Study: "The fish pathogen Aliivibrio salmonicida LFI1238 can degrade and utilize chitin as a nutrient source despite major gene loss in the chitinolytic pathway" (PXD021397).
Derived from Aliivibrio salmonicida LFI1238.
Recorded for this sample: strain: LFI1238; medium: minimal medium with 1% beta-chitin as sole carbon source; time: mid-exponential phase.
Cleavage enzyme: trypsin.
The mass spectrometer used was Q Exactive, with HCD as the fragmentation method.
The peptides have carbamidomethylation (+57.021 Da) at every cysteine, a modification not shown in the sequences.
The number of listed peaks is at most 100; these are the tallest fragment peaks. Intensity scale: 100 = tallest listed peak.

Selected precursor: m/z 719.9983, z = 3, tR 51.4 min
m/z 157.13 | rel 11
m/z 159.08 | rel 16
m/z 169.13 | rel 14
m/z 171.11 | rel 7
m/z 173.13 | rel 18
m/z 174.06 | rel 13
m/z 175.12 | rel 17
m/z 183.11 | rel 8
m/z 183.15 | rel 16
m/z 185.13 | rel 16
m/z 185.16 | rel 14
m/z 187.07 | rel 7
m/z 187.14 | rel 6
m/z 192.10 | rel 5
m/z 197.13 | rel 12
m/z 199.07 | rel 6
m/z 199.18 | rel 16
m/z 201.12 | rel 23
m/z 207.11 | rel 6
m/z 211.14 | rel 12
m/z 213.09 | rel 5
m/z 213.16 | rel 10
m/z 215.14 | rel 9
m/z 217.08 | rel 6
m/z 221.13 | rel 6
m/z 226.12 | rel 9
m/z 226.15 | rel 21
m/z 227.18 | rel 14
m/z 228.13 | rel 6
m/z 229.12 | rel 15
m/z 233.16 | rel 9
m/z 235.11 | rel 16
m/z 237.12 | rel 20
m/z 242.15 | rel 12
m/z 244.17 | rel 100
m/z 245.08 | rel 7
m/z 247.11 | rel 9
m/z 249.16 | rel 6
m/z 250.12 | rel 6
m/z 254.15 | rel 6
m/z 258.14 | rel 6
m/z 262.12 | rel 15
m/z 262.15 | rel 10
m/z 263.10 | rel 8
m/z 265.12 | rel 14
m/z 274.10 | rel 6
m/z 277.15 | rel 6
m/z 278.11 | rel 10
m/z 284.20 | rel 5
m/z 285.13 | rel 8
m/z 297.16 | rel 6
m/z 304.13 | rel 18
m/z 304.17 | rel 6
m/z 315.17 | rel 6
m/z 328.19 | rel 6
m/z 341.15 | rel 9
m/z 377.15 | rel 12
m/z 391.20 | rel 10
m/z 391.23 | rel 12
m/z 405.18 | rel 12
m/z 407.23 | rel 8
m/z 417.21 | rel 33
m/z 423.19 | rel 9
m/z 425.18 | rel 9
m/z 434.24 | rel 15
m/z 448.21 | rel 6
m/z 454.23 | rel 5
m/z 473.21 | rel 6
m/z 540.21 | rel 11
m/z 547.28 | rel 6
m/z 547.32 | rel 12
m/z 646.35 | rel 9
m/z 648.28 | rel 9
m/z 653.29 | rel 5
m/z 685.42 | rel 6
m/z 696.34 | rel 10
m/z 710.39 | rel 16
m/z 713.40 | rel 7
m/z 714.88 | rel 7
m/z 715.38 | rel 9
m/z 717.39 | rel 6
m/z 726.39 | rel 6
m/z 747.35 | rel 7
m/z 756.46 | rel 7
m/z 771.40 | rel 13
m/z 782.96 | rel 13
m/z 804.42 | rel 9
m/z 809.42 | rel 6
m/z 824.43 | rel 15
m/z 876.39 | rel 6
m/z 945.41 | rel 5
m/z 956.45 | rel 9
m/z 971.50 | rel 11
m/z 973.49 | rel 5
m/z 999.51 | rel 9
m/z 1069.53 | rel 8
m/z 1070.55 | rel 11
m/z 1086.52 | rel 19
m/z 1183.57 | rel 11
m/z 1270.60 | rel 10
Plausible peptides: {"HFFSEVESAADEISAMYPK": "90%"}
PTMs: none; Calculated mass: 2156.9725 Da; Error: +0.3 ppm; Share of listed intensity explained: 17%; Cleavages seen: 8 of 18; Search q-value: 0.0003; Protein: Exported protein (VSAL_I1060, B6EIV1); Organism: Aliivibrio salmonicida; Measured neutral mass: 2156.973 Da; Order not shown by the fragments: H1-F2, F3-E5, S8-E12, S14-M16, P18-K19
Assigned peaks: 244.17 (y2 +PK), 407.23 (y3 +Y), 696.34 (y6 +SAM), 809.42 (y7 +I), 285.13 (b2 +HF), 648.28 (b5 +FSE), 747.35 (b6 +V), 876.39 (b7 +E), 226.15 (y2-H2O), 945.41 (b8-H2O), 473.21 (b8-H2O^2)